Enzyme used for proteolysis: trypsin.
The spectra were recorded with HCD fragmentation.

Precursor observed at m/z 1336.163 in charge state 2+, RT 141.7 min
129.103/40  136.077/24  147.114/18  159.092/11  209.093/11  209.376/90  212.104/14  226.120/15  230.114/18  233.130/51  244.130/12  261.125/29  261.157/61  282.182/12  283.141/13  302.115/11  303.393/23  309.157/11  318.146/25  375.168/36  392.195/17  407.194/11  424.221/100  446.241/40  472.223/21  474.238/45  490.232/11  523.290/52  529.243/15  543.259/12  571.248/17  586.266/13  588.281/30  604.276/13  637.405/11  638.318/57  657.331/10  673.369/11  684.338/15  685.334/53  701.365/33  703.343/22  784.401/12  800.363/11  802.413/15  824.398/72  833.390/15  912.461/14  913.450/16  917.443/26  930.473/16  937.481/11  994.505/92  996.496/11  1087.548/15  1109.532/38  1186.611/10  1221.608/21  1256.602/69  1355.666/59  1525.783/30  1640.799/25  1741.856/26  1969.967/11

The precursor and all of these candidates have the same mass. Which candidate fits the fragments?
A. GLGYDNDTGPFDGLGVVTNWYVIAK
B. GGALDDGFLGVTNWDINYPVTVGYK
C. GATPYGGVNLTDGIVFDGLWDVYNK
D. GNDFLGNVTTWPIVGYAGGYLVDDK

Answer: C, GATPYGGVNLTDGIVFDGLWDVYNK.

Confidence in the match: firm, 99%
Fragment matches:
424.221,y_3
994.505,y_8
824.398,y_6
1256.602,y_10
261.157,y_2
1355.666,y_11
638.318,y_5
685.334,b_8-H2O
523.290,y_4
233.130,internal-PY-CO
474.238,internal-PYGGV
129.103,y_1-H2O
1109.532,y_9
375.168,internal-PYGG
1525.783,y_13
588.281,internal-PYGGVN
261.125,internal-PY
1741.856,y_15
318.146,internal-PYG
1640.799,y_14
136.077,immonium Y
703.343,b_8
472.223,b_5-H2O
1221.608,y_22^2
147.114,y_1
230.114,b_3
930.473,b_10
913.450,b_10-NH3
529.243,b_6-H2O
212.104,b_3-H2O
912.461,b_10-H2O
604.276,b_7
586.266,b_7-H2O
244.130,y_2-NH3
159.092,immonium W
490.232,b_5
302.115,internal-WD
309.157,b_4-H2O
937.481,y_7
800.363,b_9-NH3
407.194,y_3-NH3